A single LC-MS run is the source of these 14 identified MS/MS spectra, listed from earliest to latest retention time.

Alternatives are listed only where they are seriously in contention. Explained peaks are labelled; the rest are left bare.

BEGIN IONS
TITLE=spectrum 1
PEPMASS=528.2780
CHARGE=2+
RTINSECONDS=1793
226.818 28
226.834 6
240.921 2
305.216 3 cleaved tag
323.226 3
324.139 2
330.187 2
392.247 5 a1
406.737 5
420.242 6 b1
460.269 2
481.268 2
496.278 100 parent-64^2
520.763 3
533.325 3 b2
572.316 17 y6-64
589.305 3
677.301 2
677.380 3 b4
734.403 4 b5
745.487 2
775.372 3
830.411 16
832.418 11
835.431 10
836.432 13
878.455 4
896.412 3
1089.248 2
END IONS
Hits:
  [TMTpro]-DLSGGM[Oxidation]R: 0.90
Backbone bonds with an ion: 4 of 6

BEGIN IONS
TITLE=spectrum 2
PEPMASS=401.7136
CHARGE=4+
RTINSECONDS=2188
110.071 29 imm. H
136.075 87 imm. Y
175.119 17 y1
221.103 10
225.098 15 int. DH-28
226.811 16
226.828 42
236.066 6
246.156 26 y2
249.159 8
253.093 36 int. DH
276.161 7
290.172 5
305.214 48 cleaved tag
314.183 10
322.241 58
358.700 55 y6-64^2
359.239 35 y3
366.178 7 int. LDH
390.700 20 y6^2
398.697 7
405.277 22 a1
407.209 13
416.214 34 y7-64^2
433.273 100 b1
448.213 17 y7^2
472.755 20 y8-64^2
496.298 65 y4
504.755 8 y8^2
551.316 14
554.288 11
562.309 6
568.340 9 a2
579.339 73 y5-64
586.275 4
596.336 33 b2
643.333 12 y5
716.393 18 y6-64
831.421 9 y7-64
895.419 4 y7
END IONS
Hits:
  [TMTpro]-QYLDHM[Oxidation]HIAR: 0.99
Backbone bonds with an ion: 9 of 9

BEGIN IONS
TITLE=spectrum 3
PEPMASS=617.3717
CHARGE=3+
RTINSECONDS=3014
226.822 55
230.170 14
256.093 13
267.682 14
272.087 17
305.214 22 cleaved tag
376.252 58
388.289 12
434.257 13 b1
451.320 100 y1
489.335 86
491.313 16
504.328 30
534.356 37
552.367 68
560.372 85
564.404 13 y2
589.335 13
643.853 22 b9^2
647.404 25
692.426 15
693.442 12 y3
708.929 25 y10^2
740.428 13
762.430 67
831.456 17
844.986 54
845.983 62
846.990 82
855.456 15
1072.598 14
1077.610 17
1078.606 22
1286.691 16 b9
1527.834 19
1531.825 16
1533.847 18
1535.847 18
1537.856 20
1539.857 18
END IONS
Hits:
  [TMTpro]-ETRPQAVAELK[TMTpro]: 0.90
Backbone bonds with an ion: 4 of 10

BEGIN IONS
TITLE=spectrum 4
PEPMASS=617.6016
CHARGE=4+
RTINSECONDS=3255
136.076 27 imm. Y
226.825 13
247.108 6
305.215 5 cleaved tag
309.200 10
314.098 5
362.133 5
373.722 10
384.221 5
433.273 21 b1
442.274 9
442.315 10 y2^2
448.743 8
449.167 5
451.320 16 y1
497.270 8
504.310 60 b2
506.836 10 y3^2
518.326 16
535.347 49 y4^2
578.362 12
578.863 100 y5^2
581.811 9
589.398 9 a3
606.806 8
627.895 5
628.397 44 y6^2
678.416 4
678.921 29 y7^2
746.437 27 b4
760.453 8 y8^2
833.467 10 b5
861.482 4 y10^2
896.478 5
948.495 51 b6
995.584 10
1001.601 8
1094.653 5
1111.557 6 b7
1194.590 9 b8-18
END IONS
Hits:
  [TMTpro]-QALESDYTVSGEK[TMTpro]K[TMTpro]: 0.99
Backbone bonds with an ion: 12 of 13

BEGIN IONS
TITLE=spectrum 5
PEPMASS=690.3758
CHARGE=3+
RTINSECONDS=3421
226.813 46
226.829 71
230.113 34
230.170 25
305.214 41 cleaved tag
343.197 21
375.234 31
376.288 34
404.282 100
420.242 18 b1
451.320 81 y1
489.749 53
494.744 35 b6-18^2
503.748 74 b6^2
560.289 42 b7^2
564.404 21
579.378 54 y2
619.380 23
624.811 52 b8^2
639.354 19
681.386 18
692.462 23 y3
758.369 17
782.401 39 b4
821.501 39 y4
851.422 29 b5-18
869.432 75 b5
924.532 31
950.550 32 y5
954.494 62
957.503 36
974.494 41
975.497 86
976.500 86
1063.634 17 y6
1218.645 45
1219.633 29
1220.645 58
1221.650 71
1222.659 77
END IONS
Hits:
  [TMTpro]-DFSQSHLEEIQK[TMTpro]: 0.90
  [TMTpro]-DFSQSHIEEIQK[TMTpro]: 0.05
Backbone bonds with an ion: 9 of 11

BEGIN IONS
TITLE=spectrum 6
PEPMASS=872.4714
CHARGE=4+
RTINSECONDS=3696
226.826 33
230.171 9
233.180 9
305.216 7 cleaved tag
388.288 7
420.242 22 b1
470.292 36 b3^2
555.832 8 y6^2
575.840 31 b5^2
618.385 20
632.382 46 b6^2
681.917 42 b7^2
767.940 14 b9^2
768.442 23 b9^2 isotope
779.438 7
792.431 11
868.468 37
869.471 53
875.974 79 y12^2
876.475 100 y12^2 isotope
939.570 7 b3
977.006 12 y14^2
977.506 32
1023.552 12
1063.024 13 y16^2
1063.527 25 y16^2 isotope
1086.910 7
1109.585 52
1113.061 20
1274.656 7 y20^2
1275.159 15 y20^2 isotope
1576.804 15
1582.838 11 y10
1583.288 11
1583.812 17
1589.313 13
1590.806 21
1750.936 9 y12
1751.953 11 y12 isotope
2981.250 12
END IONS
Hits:
  [TMTpro]-DSK[TMTpro]PNIVGDSDPASQQENEFLK[TMTpro]R: 0.90
Backbone bonds with an ion: 9 of 22

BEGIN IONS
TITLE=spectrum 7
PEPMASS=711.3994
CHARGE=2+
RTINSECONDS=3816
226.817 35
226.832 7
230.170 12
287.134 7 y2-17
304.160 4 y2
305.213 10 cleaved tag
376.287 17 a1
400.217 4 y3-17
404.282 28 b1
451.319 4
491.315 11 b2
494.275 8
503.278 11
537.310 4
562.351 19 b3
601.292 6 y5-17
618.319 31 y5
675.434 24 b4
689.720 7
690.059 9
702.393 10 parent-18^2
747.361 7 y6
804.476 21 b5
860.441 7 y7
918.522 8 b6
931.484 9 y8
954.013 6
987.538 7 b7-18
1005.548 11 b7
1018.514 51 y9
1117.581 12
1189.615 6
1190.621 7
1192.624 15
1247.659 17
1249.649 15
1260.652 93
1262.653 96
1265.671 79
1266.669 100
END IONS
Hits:
  [TMTpro]-VSALENSLER: 0.99
Backbone bonds with an ion: 8 of 9

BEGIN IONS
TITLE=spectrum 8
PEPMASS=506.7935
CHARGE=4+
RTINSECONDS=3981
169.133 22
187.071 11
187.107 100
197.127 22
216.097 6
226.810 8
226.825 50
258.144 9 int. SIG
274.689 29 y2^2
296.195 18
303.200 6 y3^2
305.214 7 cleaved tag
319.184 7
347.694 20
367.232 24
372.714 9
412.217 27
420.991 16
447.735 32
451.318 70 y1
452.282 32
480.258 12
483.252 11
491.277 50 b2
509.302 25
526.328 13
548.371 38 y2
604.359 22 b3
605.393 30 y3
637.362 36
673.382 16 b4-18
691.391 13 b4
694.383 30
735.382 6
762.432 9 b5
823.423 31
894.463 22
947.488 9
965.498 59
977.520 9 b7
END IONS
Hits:
  [TMTpro]-GEISATNIESIGPK[TMTpro]: 0.99
Backbone bonds with an ion: 8 of 13

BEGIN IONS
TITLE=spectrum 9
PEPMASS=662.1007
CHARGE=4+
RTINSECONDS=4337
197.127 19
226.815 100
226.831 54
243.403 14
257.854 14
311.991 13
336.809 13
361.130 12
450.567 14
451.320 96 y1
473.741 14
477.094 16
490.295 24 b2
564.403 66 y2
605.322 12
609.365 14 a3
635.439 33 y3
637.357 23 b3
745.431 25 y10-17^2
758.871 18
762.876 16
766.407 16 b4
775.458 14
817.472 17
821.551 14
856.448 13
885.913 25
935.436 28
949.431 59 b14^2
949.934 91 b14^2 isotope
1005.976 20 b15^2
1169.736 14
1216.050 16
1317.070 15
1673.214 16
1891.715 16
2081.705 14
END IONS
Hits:
  [TMTpro]-QGFENSGDLRDMNELALK[TMTpro]: 0.90
Backbone bonds with an ion: 7 of 17

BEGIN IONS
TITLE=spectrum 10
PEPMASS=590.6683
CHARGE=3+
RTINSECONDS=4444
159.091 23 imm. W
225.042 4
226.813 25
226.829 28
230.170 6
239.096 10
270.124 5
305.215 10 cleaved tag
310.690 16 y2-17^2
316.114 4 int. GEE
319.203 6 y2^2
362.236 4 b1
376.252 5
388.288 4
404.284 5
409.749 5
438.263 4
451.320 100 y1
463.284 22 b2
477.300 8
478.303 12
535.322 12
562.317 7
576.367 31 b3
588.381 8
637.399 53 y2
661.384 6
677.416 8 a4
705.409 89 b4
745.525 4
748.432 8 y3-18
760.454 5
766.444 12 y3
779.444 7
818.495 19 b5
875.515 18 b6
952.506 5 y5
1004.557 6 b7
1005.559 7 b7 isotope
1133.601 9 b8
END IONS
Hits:
  [TMTpro]-GTLELGEEWK[TMTpro]: 0.99
Backbone bonds with an ion: 9 of 9

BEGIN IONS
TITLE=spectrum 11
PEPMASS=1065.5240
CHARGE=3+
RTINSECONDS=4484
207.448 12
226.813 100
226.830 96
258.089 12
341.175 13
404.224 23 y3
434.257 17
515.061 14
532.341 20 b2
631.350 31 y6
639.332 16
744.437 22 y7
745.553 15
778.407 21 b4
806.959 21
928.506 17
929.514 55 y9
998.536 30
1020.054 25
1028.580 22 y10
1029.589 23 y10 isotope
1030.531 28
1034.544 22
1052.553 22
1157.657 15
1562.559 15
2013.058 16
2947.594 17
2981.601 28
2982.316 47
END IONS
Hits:
  [TMTpro]-QVMDGGTSTLDDYYSTQVGQIGAVTQR: 0.90
Backbone bonds with an ion: 7 of 26

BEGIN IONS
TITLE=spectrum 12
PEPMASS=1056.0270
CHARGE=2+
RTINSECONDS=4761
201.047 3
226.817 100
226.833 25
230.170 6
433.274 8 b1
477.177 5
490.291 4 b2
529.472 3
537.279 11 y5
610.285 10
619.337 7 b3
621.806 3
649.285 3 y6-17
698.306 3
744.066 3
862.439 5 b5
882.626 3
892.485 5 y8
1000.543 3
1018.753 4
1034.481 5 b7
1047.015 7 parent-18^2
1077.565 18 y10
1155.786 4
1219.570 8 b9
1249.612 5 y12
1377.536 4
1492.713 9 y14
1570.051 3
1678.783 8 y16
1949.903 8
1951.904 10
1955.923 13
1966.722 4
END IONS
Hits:
  [TMTpro]-QGEGWGDNAILESAGFR: 0.90
Backbone bonds with an ion: 7 of 16

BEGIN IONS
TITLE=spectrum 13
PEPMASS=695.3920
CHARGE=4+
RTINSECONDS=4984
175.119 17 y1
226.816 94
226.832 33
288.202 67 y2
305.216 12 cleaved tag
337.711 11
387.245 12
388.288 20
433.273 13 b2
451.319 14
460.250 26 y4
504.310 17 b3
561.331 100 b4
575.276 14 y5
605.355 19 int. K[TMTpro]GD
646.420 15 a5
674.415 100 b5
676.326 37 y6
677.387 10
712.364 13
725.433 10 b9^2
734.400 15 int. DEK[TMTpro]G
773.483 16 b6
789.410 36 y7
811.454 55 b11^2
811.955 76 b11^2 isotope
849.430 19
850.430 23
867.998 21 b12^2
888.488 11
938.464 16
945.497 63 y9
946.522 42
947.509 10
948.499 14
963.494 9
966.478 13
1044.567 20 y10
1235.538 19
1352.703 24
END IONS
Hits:
  [TMTpro]-GAAGIVDEK[TMTpro]GDLVGVITDGDIR: 0.99
Backbone bonds with an ion: 15 of 21

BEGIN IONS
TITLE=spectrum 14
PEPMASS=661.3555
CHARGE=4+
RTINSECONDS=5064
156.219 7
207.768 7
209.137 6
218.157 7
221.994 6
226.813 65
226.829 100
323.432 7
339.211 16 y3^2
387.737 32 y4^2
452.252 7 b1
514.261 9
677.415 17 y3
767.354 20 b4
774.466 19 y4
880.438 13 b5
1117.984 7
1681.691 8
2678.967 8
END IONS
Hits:
  [TMTpro]-M[Oxidation]GEEIFVAEQFVPAPPEK[TMTpro]: 0.90
Backbone bonds with an ion: 5 of 17

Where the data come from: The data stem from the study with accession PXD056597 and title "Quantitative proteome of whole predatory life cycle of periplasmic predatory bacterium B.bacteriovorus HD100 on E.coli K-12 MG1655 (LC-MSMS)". Sampled organism(s): Bdellovibrio bacteriovorus HD100. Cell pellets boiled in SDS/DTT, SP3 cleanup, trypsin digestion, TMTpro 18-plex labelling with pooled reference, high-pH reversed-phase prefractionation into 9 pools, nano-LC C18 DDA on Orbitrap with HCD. Recorded for this sample: strain: HD100 and K-12 MG1655; material: cell pellet; genotype: wild type; medium: Ca/HEPES buffer. Proteins were digested with trypsin. Run on Orbitrap Fusion Lumos.